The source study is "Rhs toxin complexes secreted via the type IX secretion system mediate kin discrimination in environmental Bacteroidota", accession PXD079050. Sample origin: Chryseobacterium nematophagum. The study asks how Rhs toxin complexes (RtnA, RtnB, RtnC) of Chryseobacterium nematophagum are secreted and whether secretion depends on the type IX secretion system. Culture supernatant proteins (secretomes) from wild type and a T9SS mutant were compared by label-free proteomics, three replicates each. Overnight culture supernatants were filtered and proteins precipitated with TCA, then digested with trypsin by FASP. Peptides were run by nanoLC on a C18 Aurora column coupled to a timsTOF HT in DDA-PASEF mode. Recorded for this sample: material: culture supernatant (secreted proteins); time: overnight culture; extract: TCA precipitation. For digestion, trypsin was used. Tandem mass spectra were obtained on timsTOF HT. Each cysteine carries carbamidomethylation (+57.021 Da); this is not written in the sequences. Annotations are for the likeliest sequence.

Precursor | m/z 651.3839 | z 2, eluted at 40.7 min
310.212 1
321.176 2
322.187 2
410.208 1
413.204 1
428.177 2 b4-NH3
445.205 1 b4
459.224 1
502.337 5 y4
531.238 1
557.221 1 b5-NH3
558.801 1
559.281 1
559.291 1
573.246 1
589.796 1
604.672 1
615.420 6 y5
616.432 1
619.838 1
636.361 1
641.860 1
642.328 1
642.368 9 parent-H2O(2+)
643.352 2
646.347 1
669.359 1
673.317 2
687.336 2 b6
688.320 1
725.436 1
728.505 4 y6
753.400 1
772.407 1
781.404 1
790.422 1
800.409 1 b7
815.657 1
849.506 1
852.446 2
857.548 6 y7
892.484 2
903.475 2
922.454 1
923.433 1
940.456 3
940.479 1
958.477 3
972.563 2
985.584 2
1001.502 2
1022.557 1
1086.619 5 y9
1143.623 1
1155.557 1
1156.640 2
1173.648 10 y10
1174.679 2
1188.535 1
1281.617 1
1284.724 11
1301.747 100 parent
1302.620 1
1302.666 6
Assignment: KSNDELLTILR
Confidence: 90%
Also possible: none
Mods: none; Calculated monoisotopic mass: 1300.7351 Da; Error: +14.0 ppm; Bonds covered: 6 of 10; Order taken from the database: N3-D4, T8-R11